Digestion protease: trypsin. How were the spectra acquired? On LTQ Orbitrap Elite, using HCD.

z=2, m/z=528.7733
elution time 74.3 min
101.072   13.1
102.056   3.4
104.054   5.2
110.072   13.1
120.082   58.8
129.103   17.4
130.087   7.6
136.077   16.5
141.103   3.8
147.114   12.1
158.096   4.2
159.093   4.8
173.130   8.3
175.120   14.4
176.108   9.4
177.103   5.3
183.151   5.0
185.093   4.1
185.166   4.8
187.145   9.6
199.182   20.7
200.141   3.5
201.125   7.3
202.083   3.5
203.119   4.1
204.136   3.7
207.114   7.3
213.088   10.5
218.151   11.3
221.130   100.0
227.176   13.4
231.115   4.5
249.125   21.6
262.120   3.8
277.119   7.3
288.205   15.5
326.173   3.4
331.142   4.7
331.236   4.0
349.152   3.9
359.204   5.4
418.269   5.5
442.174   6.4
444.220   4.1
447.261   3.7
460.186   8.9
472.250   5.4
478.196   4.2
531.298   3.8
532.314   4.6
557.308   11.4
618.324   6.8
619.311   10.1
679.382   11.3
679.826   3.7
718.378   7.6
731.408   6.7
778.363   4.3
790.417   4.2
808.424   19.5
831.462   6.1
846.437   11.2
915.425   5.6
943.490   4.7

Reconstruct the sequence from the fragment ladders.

The neutral mass is 1055.532 Da for the 2+ precursor at m/z 528.7733.

The y-ion series, read from the C-terminus, with a start of 19.018 (water plus a proton):
y1 147.114: +128.096 = K
y2 218.151: +71.037 = A
y3 331.236: +113.085 = L/I
y4 418.269: +87.033 = S
y5 532.314: +114.045 = N
y6 679.382: +147.068 = F
y7 808.424: +129.042 = E
Delta mass, final y ion to intact peptide (MH+): 248.12 = a gap consistent with F + T

From these steps alone: <248.12>EFNSLAK. I and L are not distinguished.

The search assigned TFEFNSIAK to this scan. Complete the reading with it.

248.12 Da is TF, whose residues add up to 248.116.
Calculated mass 1055.529 Da; observed 1055.532 Da.

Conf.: 0.99
Fragment matches: 102.056 is imm E; 120.082 is imm F; 129.103 is y1-H2O+; 130.087 is y1-NH3+; 147.114 is y1+; 200.141 is y2-H2O+; 201.125 is y2-NH3+; 202.083 is int NS; 218.151 is y2+; 221.130 is a2+; 231.115 is b2-H2O+; 249.125 is b2+; 262.120 is int FN; 277.119 is int FE; 331.142 is int FNS-H2O; 331.236 is y3+; 349.152 is int FNS; 418.269 is y4+; 478.196 is int EFNS; 532.314 is y5+; 679.382 is y6+; 790.417 is y7-H2O+; 808.424 is y7+
Another precursor seems to contribute: LLLVGDSGVGK (2+, m/z 529.32): 204.136 is y2+; 227.176 is b2+; 447.261 is y5+; 619.311 is y7+; 718.378 is y8+; 831.462 is y9+